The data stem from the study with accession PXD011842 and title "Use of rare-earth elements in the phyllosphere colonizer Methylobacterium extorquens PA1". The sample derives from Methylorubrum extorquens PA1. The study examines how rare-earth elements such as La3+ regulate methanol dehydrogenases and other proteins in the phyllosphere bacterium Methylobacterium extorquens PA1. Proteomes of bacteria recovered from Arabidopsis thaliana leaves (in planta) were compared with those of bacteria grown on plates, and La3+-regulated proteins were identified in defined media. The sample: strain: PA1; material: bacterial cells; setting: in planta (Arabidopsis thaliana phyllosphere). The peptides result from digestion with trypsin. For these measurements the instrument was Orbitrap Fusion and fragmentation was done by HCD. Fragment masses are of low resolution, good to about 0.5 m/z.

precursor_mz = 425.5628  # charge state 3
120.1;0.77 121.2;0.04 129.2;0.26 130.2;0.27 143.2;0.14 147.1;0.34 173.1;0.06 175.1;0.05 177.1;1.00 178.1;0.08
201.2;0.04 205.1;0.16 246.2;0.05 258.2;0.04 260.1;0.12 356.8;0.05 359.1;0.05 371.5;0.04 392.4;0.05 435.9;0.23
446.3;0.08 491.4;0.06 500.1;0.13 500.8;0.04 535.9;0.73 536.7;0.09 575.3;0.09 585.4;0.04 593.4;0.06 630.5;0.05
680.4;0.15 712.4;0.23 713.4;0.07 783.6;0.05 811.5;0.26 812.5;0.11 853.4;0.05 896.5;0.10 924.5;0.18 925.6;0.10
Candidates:
#1 GFAEERPEVLK (prob. 99%)
Formula: C57H91N15O18; Calculated mass: 1273.6667 Da; Intensity explained: 66%; Backbone bonds with an ion: 8 of 10; Measured neutral mass: 1273.667 Da; Stretches of unproven order: G1-F2, P7-E8
Fragment ions:
120.1;0.77(imm F) 121.2;0.04(none) 129.2;0.26(y1-18) 130.2;0.27(y1-17) 143.2;0.14(none) 147.1;0.34(y1) 173.1;0.06(none) 175.1;0.05(none) 177.1;1.00(a2) 178.1;0.08(none)
201.2;0.04(none) 205.1;0.16(b2) 246.2;0.05(none) 258.2;0.04(b3-18) 260.1;0.12(y2) 356.8;0.05(none) 359.1;0.05(y3) 371.5;0.04(y6^2) 392.4;0.05(none) 435.9;0.23(y7^2)
446.3;0.08(none) 491.4;0.06(y8-18^2) 500.1;0.13(y8^2) 500.8;0.04(none) 535.9;0.73(y9^2) 536.7;0.09(none) 575.3;0.09(none) 585.4;0.04(y5) 593.4;0.06(none) 630.5;0.05(none)
680.4;0.15(none) 712.4;0.23(none) 713.4;0.07(none) 783.6;0.05(none) 811.5;0.26(none) 812.5;0.11(none) 853.4;0.05(y7-17) 896.5;0.10(none) 924.5;0.18(none) 925.6;0.10(none)